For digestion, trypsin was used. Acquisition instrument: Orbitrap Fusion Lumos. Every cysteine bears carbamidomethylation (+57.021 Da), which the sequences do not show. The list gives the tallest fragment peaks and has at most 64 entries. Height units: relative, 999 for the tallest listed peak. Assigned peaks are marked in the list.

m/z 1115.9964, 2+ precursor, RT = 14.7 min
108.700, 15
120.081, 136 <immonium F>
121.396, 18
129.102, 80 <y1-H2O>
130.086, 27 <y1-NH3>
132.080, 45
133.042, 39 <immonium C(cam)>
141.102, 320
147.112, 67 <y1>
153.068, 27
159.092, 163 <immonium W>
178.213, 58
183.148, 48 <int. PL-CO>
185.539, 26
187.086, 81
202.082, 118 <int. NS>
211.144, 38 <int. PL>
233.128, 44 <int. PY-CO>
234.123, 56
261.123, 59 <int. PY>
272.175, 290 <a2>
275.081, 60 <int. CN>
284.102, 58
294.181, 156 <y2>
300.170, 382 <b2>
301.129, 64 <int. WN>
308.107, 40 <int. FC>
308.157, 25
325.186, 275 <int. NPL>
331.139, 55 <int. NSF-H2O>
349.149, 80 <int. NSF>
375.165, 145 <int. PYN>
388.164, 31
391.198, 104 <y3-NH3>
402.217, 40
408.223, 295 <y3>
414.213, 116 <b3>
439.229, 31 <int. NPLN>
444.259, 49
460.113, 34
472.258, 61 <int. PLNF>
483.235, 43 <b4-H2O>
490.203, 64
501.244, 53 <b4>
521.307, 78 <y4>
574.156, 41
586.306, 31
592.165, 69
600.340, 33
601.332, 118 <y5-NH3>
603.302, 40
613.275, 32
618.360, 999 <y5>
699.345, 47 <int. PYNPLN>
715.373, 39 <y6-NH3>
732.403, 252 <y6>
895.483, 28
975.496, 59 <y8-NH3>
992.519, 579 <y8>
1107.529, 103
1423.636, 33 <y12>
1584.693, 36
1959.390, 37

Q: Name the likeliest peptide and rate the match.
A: LWNSFCNSDDPYNPLNFK
Chance of being right: 0.99

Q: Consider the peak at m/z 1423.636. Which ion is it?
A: The peak at m/z 1423.636 comes from y12, that is, the last 12 residues (NSDDPYNPLNFK), charge 1+.

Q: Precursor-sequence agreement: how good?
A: We calculate m/z 1115.9968, so the error is -0.3 ppm.

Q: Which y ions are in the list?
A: y1, y2, y3, y4, y5, y6, y8 and y12.

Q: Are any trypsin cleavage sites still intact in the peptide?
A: None.